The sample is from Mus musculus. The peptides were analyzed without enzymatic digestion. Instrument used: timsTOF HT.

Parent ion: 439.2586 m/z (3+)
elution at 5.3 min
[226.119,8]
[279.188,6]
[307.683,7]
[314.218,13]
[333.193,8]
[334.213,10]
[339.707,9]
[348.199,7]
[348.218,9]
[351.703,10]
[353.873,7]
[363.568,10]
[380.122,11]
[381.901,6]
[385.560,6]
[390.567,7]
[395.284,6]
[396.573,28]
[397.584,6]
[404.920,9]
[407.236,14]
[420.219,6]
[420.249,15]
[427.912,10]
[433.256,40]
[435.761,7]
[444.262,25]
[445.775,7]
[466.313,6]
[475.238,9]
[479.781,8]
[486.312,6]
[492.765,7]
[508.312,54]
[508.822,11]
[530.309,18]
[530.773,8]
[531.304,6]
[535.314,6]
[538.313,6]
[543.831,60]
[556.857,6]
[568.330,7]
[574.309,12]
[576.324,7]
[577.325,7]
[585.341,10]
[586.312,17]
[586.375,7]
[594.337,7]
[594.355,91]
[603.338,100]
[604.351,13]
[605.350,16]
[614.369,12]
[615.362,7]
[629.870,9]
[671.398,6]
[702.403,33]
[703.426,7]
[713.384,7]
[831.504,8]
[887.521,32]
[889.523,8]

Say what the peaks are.
333.193 y2+ +WK | 603.338 y5+ +GGR | 702.403 y6+ +V | 351.703 y6++ | 887.521 y8+ +GK | 444.262 y8++ | 508.312 y9++ +K | 543.831 y10++ +A | 594.355 y11++ +T | 396.573 y11+++ | 629.870 y12++ +A | 420.249 y12+++ | 614.369 b7+ | 307.683 b7++ | 585.341 b12++ | 586.312 y5-NH3+ | 407.236 y7-NH3++ | 535.314 y10-NH3++ | 348.218 b8-H2O++ | 576.324 b12-H2O++ | 433.256 parent-H2O+++ | 314.218 internal KGK

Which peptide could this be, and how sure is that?
GATAKGKVGGRWK [0.99]